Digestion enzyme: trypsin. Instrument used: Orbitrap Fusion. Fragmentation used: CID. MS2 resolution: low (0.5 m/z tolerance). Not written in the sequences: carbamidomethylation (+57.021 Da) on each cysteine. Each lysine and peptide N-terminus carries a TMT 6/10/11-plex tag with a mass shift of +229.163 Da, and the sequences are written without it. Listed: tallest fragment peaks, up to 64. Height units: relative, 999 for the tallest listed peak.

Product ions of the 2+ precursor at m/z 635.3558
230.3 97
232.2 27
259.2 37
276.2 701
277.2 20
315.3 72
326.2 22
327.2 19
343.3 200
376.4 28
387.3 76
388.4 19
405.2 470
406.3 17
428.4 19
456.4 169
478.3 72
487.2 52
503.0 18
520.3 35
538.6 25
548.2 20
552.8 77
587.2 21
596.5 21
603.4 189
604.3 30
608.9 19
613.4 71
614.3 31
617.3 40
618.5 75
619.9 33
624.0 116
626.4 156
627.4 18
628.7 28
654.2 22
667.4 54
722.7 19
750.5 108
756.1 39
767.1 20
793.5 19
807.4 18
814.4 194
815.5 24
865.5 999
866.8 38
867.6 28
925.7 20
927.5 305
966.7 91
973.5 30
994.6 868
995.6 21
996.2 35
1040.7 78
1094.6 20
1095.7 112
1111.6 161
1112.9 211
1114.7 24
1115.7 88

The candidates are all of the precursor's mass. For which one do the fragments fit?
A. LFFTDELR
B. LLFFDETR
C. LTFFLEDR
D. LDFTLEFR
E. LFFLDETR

Select B (LLFFDETR). Matched b and y fragment ions: 3 for A, 13 for B, 3 for C, 4 for D and 9 for E.

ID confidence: very strong
Fragment assignments: 259.2 (y2-NH3), 276.2 (y2), 315.3 (a1), 343.3 (b1), 387.3 (y3-H2O), 405.2 (y3), 406.3 (y3 iso1), 456.4 (b2), 520.3 (y4), 603.4 (b3), 604.3 (b3 iso1), 626.4 (p-H2O++), 667.4 (y5), 750.5 (b4), 814.4 (y6), 815.5 (y6 iso1), 865.5 (b5), 927.5 (y7), 966.7 (a6), 994.6 (b6), 995.6 (b6 iso1), 1095.7 (b7)